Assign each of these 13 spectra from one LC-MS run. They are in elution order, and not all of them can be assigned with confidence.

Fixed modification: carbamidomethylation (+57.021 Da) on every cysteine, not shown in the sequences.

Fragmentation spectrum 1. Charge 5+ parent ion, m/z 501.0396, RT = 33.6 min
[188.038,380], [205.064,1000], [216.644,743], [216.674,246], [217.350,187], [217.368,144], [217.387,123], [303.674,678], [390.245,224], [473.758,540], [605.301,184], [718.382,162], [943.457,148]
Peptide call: GM(+15.99)VPSGASTGEHEAVELRDGDKSR (60%)
Fragment matches:
[188.038,380] = none, [205.064,1000] = b2, [216.644,743] = none, [216.674,246] = none, [217.350,187] = none, [217.368,144] = none, [217.387,123] = none, [303.674,678] = none, [390.245,224] = y3, [473.758,540] = y8 2+, [605.301,184] = none, [718.382,162] = none, [943.457,148] = y17 2+

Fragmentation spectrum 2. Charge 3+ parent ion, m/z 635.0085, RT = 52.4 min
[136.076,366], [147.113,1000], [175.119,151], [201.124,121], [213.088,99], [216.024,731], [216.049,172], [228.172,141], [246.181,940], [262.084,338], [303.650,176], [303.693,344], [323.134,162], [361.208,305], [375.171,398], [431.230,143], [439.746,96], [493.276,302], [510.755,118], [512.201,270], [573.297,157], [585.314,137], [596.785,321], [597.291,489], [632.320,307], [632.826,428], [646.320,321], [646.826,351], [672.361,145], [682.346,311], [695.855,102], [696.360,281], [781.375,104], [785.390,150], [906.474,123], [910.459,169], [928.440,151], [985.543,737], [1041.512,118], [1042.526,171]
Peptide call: M(+15.99)NLLIM(+15.99)GLPGAGKGTQAAK (60%)
Fragment matches:
[136.076,366] = none, [147.113,1000] = y1, [175.119,151] = none, [201.124,121] = y2-NH3, [213.088,99] = none, [216.024,731] = none, [216.049,172] = none, [228.172,141] = none, [246.181,940] = none, [262.084,338] = b2, [303.650,176] = none, [303.693,344] = none, [323.134,162] = none, [361.208,305] = none, [375.171,398] = b3, [431.230,143] = internal LIM(+15.99)G, [439.746,96] = none, [493.276,302] = y11 2+, [510.755,118] = none, [512.201,270] = none, [573.297,157] = none, [585.314,137] = none, [596.785,321] = none, [597.291,489] = none, [632.320,307] = none, [632.826,428] = none, [646.320,321] = none, [646.826,351] = none, [672.361,145] = none, [682.346,311] = none, [695.855,102] = none, [696.360,281] = none, [781.375,104] = none, [785.390,150] = none, [906.474,123] = none, [910.459,169] = none, [928.440,151] = none, [985.543,737] = y11, [1041.512,118] = none, [1042.526,171] = none

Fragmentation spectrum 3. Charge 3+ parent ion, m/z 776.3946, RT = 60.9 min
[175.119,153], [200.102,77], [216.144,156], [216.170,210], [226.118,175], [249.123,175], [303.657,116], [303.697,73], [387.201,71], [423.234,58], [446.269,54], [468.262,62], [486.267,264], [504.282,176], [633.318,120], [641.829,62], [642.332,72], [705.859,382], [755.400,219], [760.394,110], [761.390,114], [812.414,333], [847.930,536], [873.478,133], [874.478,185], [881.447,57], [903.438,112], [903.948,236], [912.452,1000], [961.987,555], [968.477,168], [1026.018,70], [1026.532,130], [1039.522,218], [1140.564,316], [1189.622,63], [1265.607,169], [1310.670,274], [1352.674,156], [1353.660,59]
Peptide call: EFKVEANVGAPQVSYRETFR (99%)
Intensity explained: 62%
Fragment matches:
[175.119,153] = y1, [200.102,77] = none, [216.144,156] = none, [216.170,210] = none, [226.118,175] = internal PQ, [249.123,175] = a2, [303.657,116] = none, [303.697,73] = none, [387.201,71] = b3-H2O, [423.234,58] = y3, [446.269,54] = none, [468.262,62] = none, [486.267,264] = b4-H2O, [504.282,176] = b4, [633.318,120] = b5, [641.829,62] = y10 2+, [642.332,72] = y10 2+ M+1, [705.859,382] = y12 2+, [755.400,219] = none, [760.394,110] = none, [761.390,114] = none, [812.414,333] = y14 2+, [847.930,536] = y15 2+, [873.478,133] = none, [874.478,185] = none, [881.447,57] = none, [903.438,112] = none, [903.948,236] = y16-NH3 2+, [912.452,1000] = y16 2+, [961.987,555] = y17 2+, [968.477,168] = none, [1026.018,70] = none, [1026.532,130] = none, [1039.522,218] = y8-H2O, [1140.564,316] = none, [1189.622,63] = none, [1265.607,169] = none, [1310.670,274] = none, [1352.674,156] = b13-NH3, [1353.660,59] = none

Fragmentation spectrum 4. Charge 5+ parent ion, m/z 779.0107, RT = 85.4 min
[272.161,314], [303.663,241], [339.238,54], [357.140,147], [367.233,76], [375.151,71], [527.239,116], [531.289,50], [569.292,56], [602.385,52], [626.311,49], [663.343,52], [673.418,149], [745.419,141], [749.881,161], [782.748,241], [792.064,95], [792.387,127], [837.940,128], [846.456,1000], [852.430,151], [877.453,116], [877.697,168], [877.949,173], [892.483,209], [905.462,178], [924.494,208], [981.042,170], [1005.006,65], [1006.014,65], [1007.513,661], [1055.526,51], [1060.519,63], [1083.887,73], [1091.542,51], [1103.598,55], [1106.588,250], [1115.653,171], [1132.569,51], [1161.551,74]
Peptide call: GITITSAATTAQWKDHRVNIIDTPGHVDFTIEVQR (60%)
Fragment matches:
[272.161,314] = b3, [303.663,241] = none, [339.238,54] = none, [357.140,147] = none, [367.233,76] = b4-H2O, [375.151,71] = none, [527.239,116] = none, [531.289,50] = y4, [569.292,56] = none, [602.385,52] = none, [626.311,49] = none, [663.343,52] = none, [673.418,149] = none, [745.419,141] = y6, [749.881,161] = y13 2+, [782.748,241] = y20 3+, [792.064,95] = none, [792.387,127] = none, [837.940,128] = none, [846.456,1000] = none, [852.430,151] = none, [877.453,116] = none, [877.697,168] = none, [877.949,173] = none, [892.483,209] = y7, [905.462,178] = none, [924.494,208] = none, [981.042,170] = none, [1005.006,65] = none, [1006.014,65] = none, [1007.513,661] = y8, [1055.526,51] = none, [1060.519,63] = none, [1083.887,73] = none, [1091.542,51] = none, [1103.598,55] = none, [1106.588,250] = y9, [1115.653,171] = none, [1132.569,51] = none, [1161.551,74] = none

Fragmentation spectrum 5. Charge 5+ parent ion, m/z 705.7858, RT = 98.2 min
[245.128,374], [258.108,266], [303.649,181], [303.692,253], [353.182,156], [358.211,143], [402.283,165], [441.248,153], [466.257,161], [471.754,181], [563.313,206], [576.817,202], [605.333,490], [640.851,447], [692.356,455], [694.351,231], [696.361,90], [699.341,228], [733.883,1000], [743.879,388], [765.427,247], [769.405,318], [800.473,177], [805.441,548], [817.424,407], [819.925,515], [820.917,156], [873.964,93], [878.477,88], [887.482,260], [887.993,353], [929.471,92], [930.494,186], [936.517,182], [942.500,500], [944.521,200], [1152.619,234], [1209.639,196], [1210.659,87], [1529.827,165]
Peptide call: AKKDLSGVTSTQISLPFITAGEAGPLHLETSLSR (90%)
Intensity explained: 59%
Fragment matches:
[245.128,374] = y2-NH3, [258.108,266] = internal AGE, [303.649,181] = none, [303.692,253] = none, [353.182,156] = none, [358.211,143] = y3-NH3, [402.283,165] = none, [441.248,153] = none, [466.257,161] = none, [471.754,181] = y8 2+, [563.313,206] = y5, [576.817,202] = y10 2+, [605.333,490] = y11 2+, [640.851,447] = y12 2+, [692.356,455] = y6, [694.351,231] = none, [696.361,90] = y13-H2O 2+, [699.341,228] = none, [733.883,1000] = y14 2+, [743.879,388] = none, [765.427,247] = b15 2+, [769.405,318] = y15 2+, [800.473,177] = none, [805.441,548] = y7, [817.424,407] = none, [819.925,515] = y16 2+, [820.917,156] = none, [873.964,93] = none, [878.477,88] = b17-H2O 2+, [887.482,260] = b17 2+, [887.993,353] = none, [929.471,92] = none, [930.494,186] = none, [936.517,182] = none, [942.500,500] = y8, [944.521,200] = none, [1152.619,234] = none, [1209.639,196] = none, [1210.659,87] = none, [1529.827,165] = none

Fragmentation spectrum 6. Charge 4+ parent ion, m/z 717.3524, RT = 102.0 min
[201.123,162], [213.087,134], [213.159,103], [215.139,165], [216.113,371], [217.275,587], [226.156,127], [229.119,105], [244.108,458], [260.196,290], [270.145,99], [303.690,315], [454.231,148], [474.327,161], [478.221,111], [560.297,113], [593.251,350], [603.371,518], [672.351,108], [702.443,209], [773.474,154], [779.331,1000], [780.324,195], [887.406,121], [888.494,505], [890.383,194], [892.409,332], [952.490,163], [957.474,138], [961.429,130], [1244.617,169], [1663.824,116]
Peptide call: GLETAVGDEGGFAPKFDGTEDAVETIIK (60%)
Fragment matches:
[201.123,162] = none, [213.087,134] = none, [213.159,103] = none, [215.139,165] = none, [216.113,371] = none, [217.275,587] = none, [226.156,127] = none, [229.119,105] = none, [244.108,458] = none, [260.196,290] = y2, [270.145,99] = none, [303.690,315] = none, [454.231,148] = b5-H2O, [474.327,161] = y4, [478.221,111] = none, [560.297,113] = none, [593.251,350] = none, [603.371,518] = y5, [672.351,108] = none, [702.443,209] = y6, [773.474,154] = y7, [779.331,1000] = none, [780.324,195] = none, [887.406,121] = none, [888.494,505] = y8, [890.383,194] = none, [892.409,332] = none, [952.490,163] = none, [957.474,138] = none, [961.429,130] = none, [1244.617,169] = none, [1663.824,116] = none

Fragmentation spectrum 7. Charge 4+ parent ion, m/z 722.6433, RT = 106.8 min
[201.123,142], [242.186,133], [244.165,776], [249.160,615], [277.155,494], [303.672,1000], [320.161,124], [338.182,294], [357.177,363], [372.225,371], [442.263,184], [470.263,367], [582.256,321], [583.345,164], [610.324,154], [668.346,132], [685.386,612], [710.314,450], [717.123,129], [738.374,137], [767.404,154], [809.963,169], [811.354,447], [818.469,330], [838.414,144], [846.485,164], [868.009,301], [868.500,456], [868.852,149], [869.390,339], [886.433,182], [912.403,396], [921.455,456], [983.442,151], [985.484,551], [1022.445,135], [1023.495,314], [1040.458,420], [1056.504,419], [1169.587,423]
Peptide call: GLADIIKPALSRGELTVIGATTQDEYR (90%)
Intensity explained: 34%
Fragment matches:
[201.123,142] = none, [242.186,133] = none, [244.165,776] = none, [249.160,615] = none, [277.155,494] = none, [303.672,1000] = none, [320.161,124] = none, [338.182,294] = y2, [357.177,363] = b4, [372.225,371] = none, [442.263,184] = a5, [470.263,367] = b5, [582.256,321] = y4, [583.345,164] = b6, [610.324,154] = none, [668.346,132] = none, [685.386,612] = none, [710.314,450] = y5, [717.123,129] = none, [738.374,137] = none, [767.404,154] = none, [809.963,169] = b16-NH3 2+, [811.354,447] = y6, [818.469,330] = b16 2+, [838.414,144] = none, [846.485,164] = none, [868.009,301] = b17 2+, [868.500,456] = none, [868.852,149] = none, [869.390,339] = none, [886.433,182] = none, [912.403,396] = y7, [921.455,456] = none, [983.442,151] = y8, [985.484,551] = none, [1022.445,135] = y9-H2O, [1023.495,314] = none, [1040.458,420] = y9, [1056.504,419] = none, [1169.587,423] = none

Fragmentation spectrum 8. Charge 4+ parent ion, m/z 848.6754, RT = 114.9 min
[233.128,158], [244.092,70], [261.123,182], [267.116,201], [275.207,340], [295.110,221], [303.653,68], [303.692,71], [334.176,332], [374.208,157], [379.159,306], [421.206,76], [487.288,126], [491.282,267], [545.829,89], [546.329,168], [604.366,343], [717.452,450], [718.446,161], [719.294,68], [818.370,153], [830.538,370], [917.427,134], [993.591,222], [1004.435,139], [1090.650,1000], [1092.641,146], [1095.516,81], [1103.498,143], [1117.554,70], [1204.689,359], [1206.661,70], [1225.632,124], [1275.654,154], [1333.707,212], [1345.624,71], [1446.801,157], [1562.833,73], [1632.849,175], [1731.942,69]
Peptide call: GYLSQYMVTDNEKMVADLENPYLLITDKK (90%)
Intensity explained: 72%
Fragment matches:
[233.128,158] = internal PY-CO, [244.092,70] = internal NE, [261.123,182] = internal PY, [267.116,201] = internal YM-CO, [275.207,340] = y2, [295.110,221] = internal YM, [303.653,68] = none, [303.692,71] = none, [334.176,332] = b3, [374.208,157] = internal PYL, [379.159,306] = internal SQY, [421.206,76] = b4, [487.288,126] = internal PYLL, [491.282,267] = y4, [545.829,89] = y9 2+, [546.329,168] = none, [604.366,343] = y5, [717.452,450] = y6, [718.446,161] = none, [719.294,68] = none, [818.370,153] = none, [830.538,370] = y7, [917.427,134] = none, [993.591,222] = y8, [1004.435,139] = none, [1090.650,1000] = y9, [1092.641,146] = none, [1095.516,81] = none, [1103.498,143] = none, [1117.554,70] = none, [1204.689,359] = y10, [1206.661,70] = none, [1225.632,124] = y21 2+, [1275.654,154] = none, [1333.707,212] = none, [1345.624,71] = none, [1446.801,157] = y12, [1562.833,73] = none, [1632.849,175] = none, [1731.942,69] = y15

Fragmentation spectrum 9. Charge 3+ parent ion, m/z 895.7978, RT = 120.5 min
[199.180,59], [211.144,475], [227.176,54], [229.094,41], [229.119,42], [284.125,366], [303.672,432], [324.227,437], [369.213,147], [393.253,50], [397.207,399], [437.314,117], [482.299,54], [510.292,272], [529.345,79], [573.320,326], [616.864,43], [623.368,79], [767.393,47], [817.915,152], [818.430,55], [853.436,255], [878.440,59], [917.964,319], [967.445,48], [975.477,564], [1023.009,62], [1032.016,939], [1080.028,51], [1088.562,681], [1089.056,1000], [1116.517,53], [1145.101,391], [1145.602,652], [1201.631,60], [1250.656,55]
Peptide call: DAPLLILDEATSSVDTRTEELIQR (90%)
Intensity explained: 91%
Fragment matches:
[199.180,59] = internal LL-CO, [211.144,475] = internal PL, [227.176,54] = internal LL, [229.094,41] = none, [229.119,42] = internal LD, [284.125,366] = b3, [303.672,432] = none, [324.227,437] = internal PLL, [369.213,147] = a4, [393.253,50] = none, [397.207,399] = b4, [437.314,117] = internal PLLI, [482.299,54] = a5, [510.292,272] = b5, [529.345,79] = y4, [573.320,326] = y9 2+, [616.864,43] = none, [623.368,79] = b6, [767.393,47] = y13 2+, [817.915,152] = y14 2+, [818.430,55] = none, [853.436,255] = y15 2+, [878.440,59] = none, [917.964,319] = y16 2+, [967.445,48] = none, [975.477,564] = y17 2+, [1023.009,62] = y18-H2O 2+, [1032.016,939] = y18 2+, [1080.028,51] = y19-NH3 2+, [1088.562,681] = y19 2+, [1089.056,1000] = y19 2+ M+1, [1116.517,53] = none, [1145.101,391] = y20 2+, [1145.602,652] = y20 2+ M+1, [1201.631,60] = y21 2+, [1250.656,55] = none

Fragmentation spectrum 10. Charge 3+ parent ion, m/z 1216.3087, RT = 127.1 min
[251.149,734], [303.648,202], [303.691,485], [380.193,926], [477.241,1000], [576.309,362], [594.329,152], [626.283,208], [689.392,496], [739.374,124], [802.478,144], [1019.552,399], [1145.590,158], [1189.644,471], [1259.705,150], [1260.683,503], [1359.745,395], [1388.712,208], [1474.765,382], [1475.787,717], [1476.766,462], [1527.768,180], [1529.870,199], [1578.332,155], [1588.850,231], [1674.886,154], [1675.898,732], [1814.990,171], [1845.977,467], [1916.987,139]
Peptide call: IHELTTGPEILEAFGSHGLDAVVAGIGTGGTITGISR (90%)
Intensity explained: 43%
Fragment matches:
[251.149,734] = b2, [303.648,202] = none, [303.691,485] = none, [380.193,926] = b3, [477.241,1000] = none, [576.309,362] = b5-H2O, [594.329,152] = b5, [626.283,208] = none, [689.392,496] = none, [739.374,124] = none, [802.478,144] = none, [1019.552,399] = y11, [1145.590,158] = none, [1189.644,471] = y13, [1259.705,150] = none, [1260.683,503] = y14, [1359.745,395] = y15, [1388.712,208] = none, [1474.765,382] = none, [1475.787,717] = none, [1476.766,462] = y31 2+, [1527.768,180] = none, [1529.870,199] = y17, [1578.332,155] = none, [1588.850,231] = none, [1674.886,154] = none, [1675.898,732] = none, [1814.990,171] = y20, [1845.977,467] = none, [1916.987,139] = none
Probable second peptide in the scan: QALSDAGLSLSEIDEVILVGGSTR/2 at m/z 1215.64, with 477.241: y5, 689.392: y7, 802.478: y8, 1474.765: y14, 1674.886: y16

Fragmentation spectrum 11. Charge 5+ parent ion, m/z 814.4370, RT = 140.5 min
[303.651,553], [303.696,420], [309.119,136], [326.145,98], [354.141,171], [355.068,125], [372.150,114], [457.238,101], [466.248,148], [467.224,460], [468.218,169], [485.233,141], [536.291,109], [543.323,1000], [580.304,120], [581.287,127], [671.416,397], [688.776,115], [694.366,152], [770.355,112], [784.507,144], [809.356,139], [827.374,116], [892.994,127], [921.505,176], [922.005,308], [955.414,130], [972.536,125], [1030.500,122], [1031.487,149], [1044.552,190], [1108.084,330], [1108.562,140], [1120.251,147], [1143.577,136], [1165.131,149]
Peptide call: EAGNIILFFDEIHQILGAGSTGGDSGSKGLADIIKPALSR (60%)
Fragment matches:
[303.651,553] = none, [303.696,420] = none, [309.119,136] = none, [326.145,98] = none, [354.141,171] = b4-H2O, [355.068,125] = none, [372.150,114] = b4, [457.238,101] = a5, [466.248,148] = none, [467.224,460] = b5-H2O, [468.218,169] = none, [485.233,141] = b5, [536.291,109] = none, [543.323,1000] = y5, [580.304,120] = b6-H2O, [581.287,127] = b6-NH3, [671.416,397] = y6, [688.776,115] = none, [694.366,152] = none, [770.355,112] = none, [784.507,144] = y7, [809.356,139] = none, [827.374,116] = none, [892.994,127] = y18 2+, [921.505,176] = y19 2+, [922.005,308] = y19 2+ M+1, [955.414,130] = none, [972.536,125] = none, [1030.500,122] = none, [1031.487,149] = none, [1044.552,190] = none, [1108.084,330] = y24 2+, [1108.562,140] = none, [1120.251,147] = none, [1143.577,136] = none, [1165.131,149] = none

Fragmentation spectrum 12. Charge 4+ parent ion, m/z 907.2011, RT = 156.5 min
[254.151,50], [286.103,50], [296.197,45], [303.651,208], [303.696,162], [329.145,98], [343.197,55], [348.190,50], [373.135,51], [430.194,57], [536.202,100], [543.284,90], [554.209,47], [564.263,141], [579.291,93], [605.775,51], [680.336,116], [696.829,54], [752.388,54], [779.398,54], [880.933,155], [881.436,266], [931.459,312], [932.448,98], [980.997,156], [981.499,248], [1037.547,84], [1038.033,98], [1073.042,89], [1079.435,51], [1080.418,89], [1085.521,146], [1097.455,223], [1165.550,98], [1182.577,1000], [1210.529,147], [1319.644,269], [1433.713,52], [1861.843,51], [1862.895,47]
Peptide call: STDSYLNMNAILSAAIVTGAEAIHPGFGFLSENSK (90%)
Intensity explained: 75%
Fragment matches:
[254.151,50] = none, [286.103,50] = b3-H2O, [296.197,45] = none, [303.651,208] = none, [303.696,162] = none, [329.145,98] = internal GAEA, [343.197,55] = internal LSAA, [348.190,50] = y3, [373.135,51] = b4-H2O, [430.194,57] = none, [536.202,100] = b5-H2O, [543.284,90] = none, [554.209,47] = b5, [564.263,141] = y5, [579.291,93] = none, [605.775,51] = none, [680.336,116] = none, [696.829,54] = none, [752.388,54] = y14 2+, [779.398,54] = none, [880.933,155] = y17 2+, [881.436,266] = y8, [931.459,312] = y18 2+, [932.448,98] = none, [980.997,156] = y19 2+, [981.499,248] = y19 2+ M+1, [1037.547,84] = y20 2+, [1038.033,98] = none, [1073.042,89] = y21 2+, [1079.435,51] = b10-H2O, [1080.418,89] = b10-NH3, [1085.521,146] = y10, [1097.455,223] = b10, [1165.550,98] = y11-NH3, [1182.577,1000] = y11, [1210.529,147] = b11, [1319.644,269] = y12, [1433.713,52] = none, [1861.843,51] = none, [1862.895,47] = none

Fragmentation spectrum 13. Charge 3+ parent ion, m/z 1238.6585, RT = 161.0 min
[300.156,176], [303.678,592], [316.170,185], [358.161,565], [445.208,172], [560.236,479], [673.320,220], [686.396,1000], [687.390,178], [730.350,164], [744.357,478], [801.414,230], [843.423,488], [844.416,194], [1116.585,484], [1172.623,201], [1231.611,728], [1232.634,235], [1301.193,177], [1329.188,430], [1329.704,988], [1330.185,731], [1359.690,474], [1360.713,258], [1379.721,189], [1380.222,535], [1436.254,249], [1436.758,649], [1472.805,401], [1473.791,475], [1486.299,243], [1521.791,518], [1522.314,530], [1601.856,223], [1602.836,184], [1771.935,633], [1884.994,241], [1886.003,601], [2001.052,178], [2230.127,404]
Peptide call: AMLEDIAVLTGGTVITEDLGLELKDTTIDALGQAAR (90%)
Intensity explained: 61%
Fragment matches:
[300.156,176] = internal DIA, [303.678,592] = none, [316.170,185] = b3, [358.161,565] = internal LED, [445.208,172] = b4, [560.236,479] = b5, [673.320,220] = b6, [686.396,1000] = y7, [687.390,178] = none, [730.350,164] = none, [744.357,478] = b7, [801.414,230] = y8, [843.423,488] = b8, [844.416,194] = none, [1116.585,484] = y11, [1172.623,201] = none, [1231.611,728] = y12, [1232.634,235] = prec-H2O 3+, [1301.193,177] = none, [1329.188,430] = y26 2+, [1329.704,988] = none, [1330.185,731] = none, [1359.690,474] = y13, [1360.713,258] = none, [1379.721,189] = y27 2+, [1380.222,535] = y27 2+ M+1, [1436.254,249] = y28 2+, [1436.758,649] = y28 2+ M+1, [1472.805,401] = y14, [1473.791,475] = none, [1486.299,243] = none, [1521.791,518] = none, [1522.314,530] = none, [1601.856,223] = y15, [1602.836,184] = none, [1771.935,633] = y17, [1884.994,241] = y18, [1886.003,601] = none, [2001.052,178] = none, [2230.127,404] = y21

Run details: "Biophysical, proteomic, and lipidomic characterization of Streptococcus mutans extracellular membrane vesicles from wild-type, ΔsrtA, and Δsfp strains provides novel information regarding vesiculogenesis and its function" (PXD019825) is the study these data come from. The sample was taken from Streptococcus mutans serotype C. Recorded for this sample: material: cytoplasmic membrane; medium: Terleckyj defined medium; genotype: wild type. Peptides were generated by digestion with trypsin. Acquired on Q Exactive HF.